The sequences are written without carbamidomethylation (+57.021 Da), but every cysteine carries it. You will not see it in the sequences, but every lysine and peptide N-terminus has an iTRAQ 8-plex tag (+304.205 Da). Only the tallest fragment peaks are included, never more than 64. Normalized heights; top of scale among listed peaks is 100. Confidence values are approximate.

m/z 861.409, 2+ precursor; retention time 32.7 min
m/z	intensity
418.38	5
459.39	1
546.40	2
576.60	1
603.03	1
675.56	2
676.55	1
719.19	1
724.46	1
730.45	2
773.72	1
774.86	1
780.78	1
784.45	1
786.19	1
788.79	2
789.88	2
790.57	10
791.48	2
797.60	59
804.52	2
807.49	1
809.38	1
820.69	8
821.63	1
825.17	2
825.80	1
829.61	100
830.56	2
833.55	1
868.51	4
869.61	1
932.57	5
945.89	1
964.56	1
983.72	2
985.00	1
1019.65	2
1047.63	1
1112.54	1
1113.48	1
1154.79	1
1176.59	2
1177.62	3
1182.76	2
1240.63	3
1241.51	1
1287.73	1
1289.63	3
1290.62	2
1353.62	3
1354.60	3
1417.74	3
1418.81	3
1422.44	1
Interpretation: LQEDTQYM[Oxidation]AM[Oxidation]R
Certainty: very likely
PTMs: oxidation on M8 and oxidation on M10 | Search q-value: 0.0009 | Observed mass: 1720.803 Da
Peaks accounted for: 932.57: y7, 1176.59: y9, 418.38: b1, 790.57: b4, 1019.65: b6, 791.48: b4 isotope

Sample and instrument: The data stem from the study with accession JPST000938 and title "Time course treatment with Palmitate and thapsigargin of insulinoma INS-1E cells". Organism: Rattus rattus. Recorded for this sample: material: INS-1E insulinoma cells; strain: INS-1E. The proteins had been digested by trypsin. MS2 spectra: CID, acquired on LTQ Orbitrap Velos. Low-resolution MS/MS; allow 0.5 m/z on fragment masses.